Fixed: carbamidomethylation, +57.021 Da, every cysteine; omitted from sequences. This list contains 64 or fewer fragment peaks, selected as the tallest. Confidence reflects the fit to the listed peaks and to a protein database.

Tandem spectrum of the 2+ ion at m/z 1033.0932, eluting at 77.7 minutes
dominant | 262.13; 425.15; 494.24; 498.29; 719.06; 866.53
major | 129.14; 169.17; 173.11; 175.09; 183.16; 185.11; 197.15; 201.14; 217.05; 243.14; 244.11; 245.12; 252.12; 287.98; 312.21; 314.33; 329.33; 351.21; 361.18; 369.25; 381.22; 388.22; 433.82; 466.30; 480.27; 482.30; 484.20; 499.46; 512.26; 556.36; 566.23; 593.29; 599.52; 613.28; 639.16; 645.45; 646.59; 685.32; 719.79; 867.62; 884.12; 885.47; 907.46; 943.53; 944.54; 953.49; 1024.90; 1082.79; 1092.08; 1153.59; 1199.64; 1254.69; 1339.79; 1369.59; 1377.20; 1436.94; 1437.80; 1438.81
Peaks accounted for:
y3 +KLK: 388.22
y8: 943.53
y12: 1339.79
y13 +P: 1436.94
y13++: 719.06
b2 +TV: 201.14
b3 +L: 314.33
y1-H2O: 129.14
y2-NH3: 243.14
b2-H2O: 183.16
b4-H2O: 425.15
b5-H2O: 512.26
a2: 173.11
y8 iso1: 944.54
y13 iso1: 1437.80
ID: TVLESVPPVTVPSEIEKLK, 90%
Monoisotopic mass: 2064.1718 Da
Mass error: +0.0 ppm
Backbone bonds with an ion: 6 of 18
Source protein: Phospho-2-dehydro-3-deoxyheptonate aldolase AroG (aroG, A0R033)
Observed mass: 2064.172 Da
Order not shown by the fragments: T1-V2, E4-V6, P8-V11, P12-E16, K17-K19

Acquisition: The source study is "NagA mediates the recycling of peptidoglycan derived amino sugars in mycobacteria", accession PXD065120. The sample originates from Mycolicibacterium smegmatis. Conditions of this sample: material: whole cells; medium: Middlebrook 7H9; time: mid-exponential phase (OD600 0.8); genotype: wild type. Protein cleavage by trypsin. Recorded on Orbitrap Fusion. Fragment tolerance: 0.5 m/z.